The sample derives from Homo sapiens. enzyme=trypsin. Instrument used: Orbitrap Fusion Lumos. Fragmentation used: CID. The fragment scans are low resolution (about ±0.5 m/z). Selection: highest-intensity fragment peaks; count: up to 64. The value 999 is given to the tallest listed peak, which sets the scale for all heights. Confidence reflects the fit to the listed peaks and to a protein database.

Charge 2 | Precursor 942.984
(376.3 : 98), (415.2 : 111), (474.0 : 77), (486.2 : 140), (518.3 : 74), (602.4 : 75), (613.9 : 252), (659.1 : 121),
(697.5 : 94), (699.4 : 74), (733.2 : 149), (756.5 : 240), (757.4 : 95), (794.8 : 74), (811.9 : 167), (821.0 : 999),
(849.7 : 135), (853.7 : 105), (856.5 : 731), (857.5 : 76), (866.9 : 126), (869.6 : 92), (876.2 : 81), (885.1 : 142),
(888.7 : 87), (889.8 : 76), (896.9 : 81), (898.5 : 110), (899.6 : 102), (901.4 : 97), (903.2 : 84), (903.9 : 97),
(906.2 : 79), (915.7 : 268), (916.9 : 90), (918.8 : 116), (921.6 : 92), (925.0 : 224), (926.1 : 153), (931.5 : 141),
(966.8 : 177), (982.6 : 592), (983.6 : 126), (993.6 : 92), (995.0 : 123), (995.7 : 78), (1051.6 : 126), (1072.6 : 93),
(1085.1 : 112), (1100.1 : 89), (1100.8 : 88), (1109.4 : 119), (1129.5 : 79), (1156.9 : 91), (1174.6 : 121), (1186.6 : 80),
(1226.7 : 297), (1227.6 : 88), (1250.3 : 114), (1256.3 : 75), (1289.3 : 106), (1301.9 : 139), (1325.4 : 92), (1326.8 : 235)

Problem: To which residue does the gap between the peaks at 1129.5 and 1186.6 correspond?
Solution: The spacing of 57.1 matches glycine (G), whose residue mass is 57.0.

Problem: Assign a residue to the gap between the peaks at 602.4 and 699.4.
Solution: The gap is 97.0, which matches proline (P), residue mass 97.1.

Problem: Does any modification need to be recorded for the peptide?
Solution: Yes. Modification(s): acetylation on the N-terminus and a TMT 6/10/11-plex tag on K15.

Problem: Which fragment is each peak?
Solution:
- 376.3: y(1)
- 602.4: y(3)
- 613.9: y(9)^2+
- 659.1: b(6)
- 699.4: y(4)
- 756.5: y(5)
- 757.4: y(5) 13C
- 821.0: y(13)^2+
- 856.5: y(14)^2+
- 903.2: b(8)
- 982.6: y(7)
- 983.6: y(7) 13C
- 1129.5: b(10)
- 1186.6: b(11)
- 1226.7: y(9)
- 1227.6: y(9) 13C

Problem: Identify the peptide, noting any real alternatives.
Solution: [Acetyl]-MAPDSDPFPEGPLLK[TMT6plex] (0.99)

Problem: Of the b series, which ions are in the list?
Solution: b6, b8, b10 and b11.

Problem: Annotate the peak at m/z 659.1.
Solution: That peak, m/z 659.1, is b(6): the first 6 residues (MAPDSD), charge 1+.

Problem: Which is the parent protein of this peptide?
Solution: ATPase family gene 2 protein homolog B (AFG2B, Q9BVQ7), residues 1 to 15.

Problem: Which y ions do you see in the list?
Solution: y1, y3, y4, y5, y7, y9, y13 and y14.